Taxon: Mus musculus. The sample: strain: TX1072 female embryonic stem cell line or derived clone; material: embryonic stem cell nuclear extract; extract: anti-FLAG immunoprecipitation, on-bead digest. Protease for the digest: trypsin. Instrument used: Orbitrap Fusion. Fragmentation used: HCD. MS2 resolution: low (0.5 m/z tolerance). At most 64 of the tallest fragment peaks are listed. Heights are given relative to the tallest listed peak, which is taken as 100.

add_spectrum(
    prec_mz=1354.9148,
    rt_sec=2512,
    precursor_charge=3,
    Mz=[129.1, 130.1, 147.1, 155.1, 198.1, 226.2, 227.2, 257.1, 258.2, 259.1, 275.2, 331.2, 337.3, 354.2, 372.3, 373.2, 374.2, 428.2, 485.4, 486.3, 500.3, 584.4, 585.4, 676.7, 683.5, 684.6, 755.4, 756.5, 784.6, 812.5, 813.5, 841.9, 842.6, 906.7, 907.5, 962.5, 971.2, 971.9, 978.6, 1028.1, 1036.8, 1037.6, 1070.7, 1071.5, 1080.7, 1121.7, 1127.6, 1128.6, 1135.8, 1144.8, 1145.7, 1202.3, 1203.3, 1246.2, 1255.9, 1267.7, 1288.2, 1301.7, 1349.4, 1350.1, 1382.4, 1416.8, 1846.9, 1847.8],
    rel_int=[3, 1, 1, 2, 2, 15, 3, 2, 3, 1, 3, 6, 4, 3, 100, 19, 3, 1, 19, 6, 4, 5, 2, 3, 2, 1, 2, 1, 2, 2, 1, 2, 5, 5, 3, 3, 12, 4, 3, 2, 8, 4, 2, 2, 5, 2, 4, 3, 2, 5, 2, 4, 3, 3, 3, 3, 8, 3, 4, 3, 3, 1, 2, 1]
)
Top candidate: KMAPPPKEVEEDSEDEEMSEDEDDSSGEEEVVIPQK, probability 99%
Modifications: none; Theoretical neutral mass: 4061.7253 Da; Mass error: -0.7 ppm; Intensity explained: 63%; Backbone bonds with an ion: 17 of 35; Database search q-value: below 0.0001; Source protein: Nucleolin (Ncl, P09405); Organism: Mus musculus; Observed mass: 4061.723 Da; Order not fixed by the main ion series: K1-A3, P4-V9, E10-E14, D15-E16, M18-D21, E22-D23
Explained peaks: 372.3 [y3]; 485.4 [y4]; 373.2 [y3 M+1]; 971.2 [b17 2+]; 331.2 [b3]; 486.3 [y4 M+1]; 584.4 [y5]; 906.7 [b16 2+]; 1127.6 [y10]; 1202.3 [b21 2+]; 1301.7 [y12]; 275.2 [y2]; 354.2 [y3-H2O]; 258.2 [y2-NH3]; 978.6 [b9]; 1128.6 [y10 M+1]; 683.5 [y6]; 812.5 [y7]; 1070.7 [y9]; 257.1 [y2-H2O]; 784.6 [b14 2+]; 585.4 [y5 M+1]; 147.1 [y1]; 1416.8 [y13]; 684.6 [y6 M+1]; 813.5 [y7 M+1]